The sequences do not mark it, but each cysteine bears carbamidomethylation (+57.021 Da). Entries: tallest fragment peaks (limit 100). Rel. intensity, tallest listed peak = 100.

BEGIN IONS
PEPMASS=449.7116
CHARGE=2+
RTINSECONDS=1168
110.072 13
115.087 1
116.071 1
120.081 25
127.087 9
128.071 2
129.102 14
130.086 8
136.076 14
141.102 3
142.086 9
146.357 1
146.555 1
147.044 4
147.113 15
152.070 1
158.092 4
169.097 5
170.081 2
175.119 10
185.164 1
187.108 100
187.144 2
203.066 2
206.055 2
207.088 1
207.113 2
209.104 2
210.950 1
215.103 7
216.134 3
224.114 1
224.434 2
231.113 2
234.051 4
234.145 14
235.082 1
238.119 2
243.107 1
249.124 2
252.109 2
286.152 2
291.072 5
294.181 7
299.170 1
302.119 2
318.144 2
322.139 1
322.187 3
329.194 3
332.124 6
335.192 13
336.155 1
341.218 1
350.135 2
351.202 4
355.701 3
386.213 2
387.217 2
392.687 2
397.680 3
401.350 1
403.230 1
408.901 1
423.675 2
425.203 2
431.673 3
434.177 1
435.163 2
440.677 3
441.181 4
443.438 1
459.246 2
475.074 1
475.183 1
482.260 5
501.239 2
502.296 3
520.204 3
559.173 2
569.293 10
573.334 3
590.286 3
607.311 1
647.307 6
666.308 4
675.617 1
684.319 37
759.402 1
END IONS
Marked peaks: 120.081 = imm(F), 129.102 = y1-H2O, 130.086 = y1-NH3, 147.113 = y1, 187.108 = a2, 203.066 = int(DS), 215.103 = b2, 216.134 = y2-H2O, 231.113 = int(FT-H2O), 234.145 = y2, 249.124 = int(FT), 318.144 = int(SFT-H2O), 332.124 = int(DSF-H2O), 335.192 = y3, 336.155 = int(SFT), 350.135 = int(DSF), 482.260 = y4, 569.293 = y5, 666.308 = y6-H2O, 684.319 = y6
Call: DVDSFTSK
Assignment confidence: very high
Other possibilities: -
Error: +0.7 ppm; Intensity explained: 58%; Bond coverage: 6 of 7; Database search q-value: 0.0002; Measured neutral mass: 897.409 Da; Order not fixed by the main ion series: D1-V2

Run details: Experimental condition: organism: Arabidopsis thaliana; strain: Col-0; material: purified chloroplasts from rosette leaves; time: about 9 weeks after sowing; medium: potting mix, short day (10 h light); extract: PreOmics iST lysis, S-trap tryptic digest. Enzyme used for proteolysis: trypsin. Instrument = Q Exactive HF; fragmentation = HCD.